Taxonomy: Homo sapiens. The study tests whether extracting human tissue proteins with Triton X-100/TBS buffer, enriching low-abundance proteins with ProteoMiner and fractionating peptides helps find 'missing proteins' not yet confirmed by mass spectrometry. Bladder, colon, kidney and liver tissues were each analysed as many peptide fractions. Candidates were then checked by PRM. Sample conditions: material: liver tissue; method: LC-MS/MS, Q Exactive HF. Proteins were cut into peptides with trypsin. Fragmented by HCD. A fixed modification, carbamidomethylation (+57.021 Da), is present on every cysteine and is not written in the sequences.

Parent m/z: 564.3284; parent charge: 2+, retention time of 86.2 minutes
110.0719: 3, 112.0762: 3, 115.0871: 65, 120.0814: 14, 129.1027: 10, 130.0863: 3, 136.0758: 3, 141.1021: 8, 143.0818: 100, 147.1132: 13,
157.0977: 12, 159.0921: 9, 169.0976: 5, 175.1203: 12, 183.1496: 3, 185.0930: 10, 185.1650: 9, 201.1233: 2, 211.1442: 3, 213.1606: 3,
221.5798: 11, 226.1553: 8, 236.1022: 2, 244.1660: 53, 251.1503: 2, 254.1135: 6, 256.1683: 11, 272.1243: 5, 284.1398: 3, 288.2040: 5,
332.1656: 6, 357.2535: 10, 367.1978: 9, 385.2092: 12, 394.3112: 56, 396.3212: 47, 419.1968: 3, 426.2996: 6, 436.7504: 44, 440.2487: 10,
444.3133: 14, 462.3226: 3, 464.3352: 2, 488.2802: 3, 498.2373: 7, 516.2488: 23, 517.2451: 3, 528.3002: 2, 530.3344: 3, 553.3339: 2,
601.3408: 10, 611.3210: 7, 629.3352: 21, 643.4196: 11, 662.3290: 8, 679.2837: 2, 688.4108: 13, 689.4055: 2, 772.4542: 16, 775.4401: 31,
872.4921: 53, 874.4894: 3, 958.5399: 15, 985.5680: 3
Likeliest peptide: (carb)-VLPSSLMLPK
Match probability: 0.99
Mods: carbamylation on the N-terminus | Calculated monoisotopic mass: 1126.6420 Da | Share of listed intensity explained: 62% | Protein match: Citramalyl-CoA lyase, mitochondrial (CLYBL, Q8N0X4) | Position in protein: 128-137
Peak assignments: {"143.08": "b(1)", "115.09": "a(1)", "244.17": "y(2)", "872.49": "y(8)", "436.75": "y(8)^2+", "775.44": "y(7)", "516.25": "int(PSSLM)", "629.34": "int(PSSLML)", "688.41": "y(6)", "147.11": "y(1)", "385.21": "int(LPSS)", "157.10": "int(PS-28)", "256.17": "b(2)", "185.09": "int(PS)", "129.10": "y(1)-18", "357.25": "y(3)", "440.25": "b(4)", "226.16": "y(2)-18", "254.11": "int(PSS-18)", "332.17": "int(SLM)", "272.12": "int(PSS)", "211.14": "int(LP)", "130.09": "y(1)-17", "183.15": "int(LP-28)", "419.20": "int(SSLM)", "201.12": "int(SL)"}